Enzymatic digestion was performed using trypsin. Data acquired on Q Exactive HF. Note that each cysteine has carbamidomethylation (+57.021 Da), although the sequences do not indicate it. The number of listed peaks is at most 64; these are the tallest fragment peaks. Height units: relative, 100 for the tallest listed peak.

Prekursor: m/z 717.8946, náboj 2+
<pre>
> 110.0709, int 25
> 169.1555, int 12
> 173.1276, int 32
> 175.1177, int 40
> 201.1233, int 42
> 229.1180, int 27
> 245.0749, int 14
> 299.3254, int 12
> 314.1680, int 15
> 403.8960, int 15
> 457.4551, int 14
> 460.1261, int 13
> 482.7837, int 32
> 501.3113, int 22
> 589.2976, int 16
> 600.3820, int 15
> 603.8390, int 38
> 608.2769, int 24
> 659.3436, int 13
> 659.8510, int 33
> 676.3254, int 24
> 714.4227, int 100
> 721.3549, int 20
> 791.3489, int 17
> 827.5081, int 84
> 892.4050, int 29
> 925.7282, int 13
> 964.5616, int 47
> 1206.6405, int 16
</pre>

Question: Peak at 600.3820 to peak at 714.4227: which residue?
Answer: The peaks are 114.0407 apart, matching asparagine (N) with residue mass 114.0429.

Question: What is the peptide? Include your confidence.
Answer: VEGGQHLNVNVLR
Certainty: firm

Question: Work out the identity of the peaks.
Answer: 175.1177: y1, 501.3113: y4, 600.3820: y5, 714.4227: y6, 827.5081: y7, 964.5616: y8, 482.7837: y8(2+), 603.8390: y11(2+), 229.1180: b2, 608.2769: b6, 721.3549: b7, 659.3436: y12-H2O(2+), 659.8510: y12-NH3(2+), 201.1233: a2, 110.0709: imm H

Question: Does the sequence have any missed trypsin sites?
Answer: Zero.